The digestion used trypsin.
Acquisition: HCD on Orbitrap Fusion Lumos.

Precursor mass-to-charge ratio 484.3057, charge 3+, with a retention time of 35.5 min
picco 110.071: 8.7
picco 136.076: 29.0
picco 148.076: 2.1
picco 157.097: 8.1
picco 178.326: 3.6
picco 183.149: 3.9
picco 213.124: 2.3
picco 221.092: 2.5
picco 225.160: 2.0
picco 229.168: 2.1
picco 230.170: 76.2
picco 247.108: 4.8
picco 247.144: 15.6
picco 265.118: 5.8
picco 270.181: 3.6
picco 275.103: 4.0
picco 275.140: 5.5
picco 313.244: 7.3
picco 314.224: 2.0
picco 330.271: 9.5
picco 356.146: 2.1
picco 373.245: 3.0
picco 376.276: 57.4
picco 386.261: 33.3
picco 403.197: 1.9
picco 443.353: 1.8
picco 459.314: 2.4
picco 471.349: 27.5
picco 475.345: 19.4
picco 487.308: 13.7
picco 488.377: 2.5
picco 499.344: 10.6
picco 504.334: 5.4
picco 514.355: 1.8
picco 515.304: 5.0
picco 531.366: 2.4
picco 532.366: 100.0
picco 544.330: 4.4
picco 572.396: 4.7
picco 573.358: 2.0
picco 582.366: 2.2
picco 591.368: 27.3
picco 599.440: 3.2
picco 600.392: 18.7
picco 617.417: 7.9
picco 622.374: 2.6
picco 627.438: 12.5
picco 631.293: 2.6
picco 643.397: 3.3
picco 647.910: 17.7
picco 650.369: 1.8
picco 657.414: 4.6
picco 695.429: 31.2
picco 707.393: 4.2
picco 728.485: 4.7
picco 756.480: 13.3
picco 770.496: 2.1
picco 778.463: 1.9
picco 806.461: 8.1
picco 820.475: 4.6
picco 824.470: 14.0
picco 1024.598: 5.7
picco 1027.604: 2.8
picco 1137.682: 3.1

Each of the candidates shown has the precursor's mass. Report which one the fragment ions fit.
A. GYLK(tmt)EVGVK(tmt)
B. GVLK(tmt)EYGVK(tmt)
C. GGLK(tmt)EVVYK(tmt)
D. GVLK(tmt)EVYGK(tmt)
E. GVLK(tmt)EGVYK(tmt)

B: GVLK(tmt)EYGVK(tmt). b and y ions that find a matching peak: 5 for A, 12 for B, 1 for C, 10 for D and 10 for E.

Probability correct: 0.99
Peak assignments:
532.366	y3
230.170	whole tag
376.276	y1
695.429	y4
136.076	immonium Y
471.349	internal LK(tmt)
591.368	y6²⁺
475.345	y2
600.392	internal LK(tmt)E
647.910	y7²⁺
824.470	y5
487.308	internal K(tmt)E
756.480	b5
627.438	b4
157.097	b2
806.461	y5-H2O
728.485	a5
707.393	internal K(tmt)EYG
270.181	b3
599.440	a4
221.092	internal YG
459.314	internal K(tmt)E-CO
582.366	y6-H2O²⁺
314.224	b4²⁺
514.355	y3-H2O
443.353	internal LK(tmt)-CO
650.369	internal K(tmt)EY